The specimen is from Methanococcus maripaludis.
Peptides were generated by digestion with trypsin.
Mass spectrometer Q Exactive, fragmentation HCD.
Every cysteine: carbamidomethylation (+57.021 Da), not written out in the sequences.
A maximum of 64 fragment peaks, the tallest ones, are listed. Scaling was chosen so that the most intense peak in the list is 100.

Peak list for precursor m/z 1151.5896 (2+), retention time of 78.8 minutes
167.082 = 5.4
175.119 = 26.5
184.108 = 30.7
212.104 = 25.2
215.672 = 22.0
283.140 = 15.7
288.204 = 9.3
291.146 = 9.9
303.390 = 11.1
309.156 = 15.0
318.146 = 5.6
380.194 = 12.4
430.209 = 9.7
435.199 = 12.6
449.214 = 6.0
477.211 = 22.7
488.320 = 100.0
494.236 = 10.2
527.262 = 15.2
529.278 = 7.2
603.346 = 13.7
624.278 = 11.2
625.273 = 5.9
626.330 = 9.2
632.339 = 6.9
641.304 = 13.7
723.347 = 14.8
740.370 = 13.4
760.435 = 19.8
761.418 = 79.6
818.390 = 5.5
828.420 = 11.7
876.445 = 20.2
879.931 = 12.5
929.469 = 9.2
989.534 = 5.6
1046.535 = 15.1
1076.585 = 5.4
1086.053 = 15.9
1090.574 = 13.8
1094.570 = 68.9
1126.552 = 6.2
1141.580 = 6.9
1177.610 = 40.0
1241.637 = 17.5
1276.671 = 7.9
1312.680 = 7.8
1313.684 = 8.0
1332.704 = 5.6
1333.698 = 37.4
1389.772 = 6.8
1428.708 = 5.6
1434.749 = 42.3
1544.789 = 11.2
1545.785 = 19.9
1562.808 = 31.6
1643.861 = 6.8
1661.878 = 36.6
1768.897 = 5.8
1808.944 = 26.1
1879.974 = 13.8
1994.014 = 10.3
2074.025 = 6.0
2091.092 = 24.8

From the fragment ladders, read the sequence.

The precursor's neutral mass is 2301.165 Da, given m/z 1151.5896 and charge 2+.

The y-ion series, read from the C-terminus, with a start of 19.018 (water plus a proton):
y1 175.119: +156.101 = R
y? 488.320: +313.201 = an unresolved gap
y? 603.346: +115.026 = a mass that would fit D
y? 761.418: +158.072 = a mass that would fit A + S, or G + T
y? 876.445: +115.027 = D
y? 989.534: +113.089 = L/I
y? 1090.574: +101.040 = T
y? 1177.610: +87.036 = S
y? 1276.671: +99.061 = V
y? 1333.698: +57.027 = G
y? 1434.749: +101.051 = T
y? 1562.808: +128.059 = Q
y? 1661.878: +99.070 = V
y? 1808.944: +147.066 = F
y? 1879.974: +71.030 = A
y? 1994.014: +114.040 = N
MH+ minus the last y ion: 308.16 = an unresolved gap

b ions, from the N-terminus, starting at a proton (1.007):
b2 212.104: +211.097 = a mass that would fit N + P
b3 309.156: +97.052 = P
b5 494.236: +185.080 = a mass that would fit A + N, or G + Q
b6 641.304: +147.068 = F
b7 740.370: +99.066 = V

These steps get as far as <gap 211.097>PNAFVQTGVSTLD<gap 158.072><gap 115.026><gap 313.201>R, leaving the gaps open. I and L are not distinguished.

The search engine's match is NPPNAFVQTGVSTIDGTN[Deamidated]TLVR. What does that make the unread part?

NP weighs 211.096, for the gap of 211.097.
GT weighs 158.069, for the gap of 158.072.
N[Deamidated] weighs 115.027, for the gap of 115.026.
TLV weighs 313.200, for the gap of 313.201.
The whole peptide comes to 2301.160 Da, against 2301.165 measured.

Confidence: 0.98
Peak identities: y1 175.119, y4 488.320, y5 603.346, y7 761.418, y8 876.445, y9 989.534, y10 1090.574, y11 1177.610, y12 1276.671, y13 1333.698, y14 1434.749, y15 1562.808, y16 1661.878, y17 1808.944, y18 1879.974, y19 1994.014, y20 2091.092, y21^2 1094.570, b2 212.104, b3 309.156, b5 494.236, b6 641.304, b7 740.370, y15-18 1544.789, y15-17 1545.785, y16-18 1643.861, y21-17^2 1086.053, b3-18 291.146, b5-17 477.211, b6-17 624.278, b7-17 723.347, a2 184.108, internal PNA 283.140, internal PPNA 380.194, internal PNAF 430.209, internal PPNAF 527.262, internal PNAFV 529.278, internal PPNAFV 626.330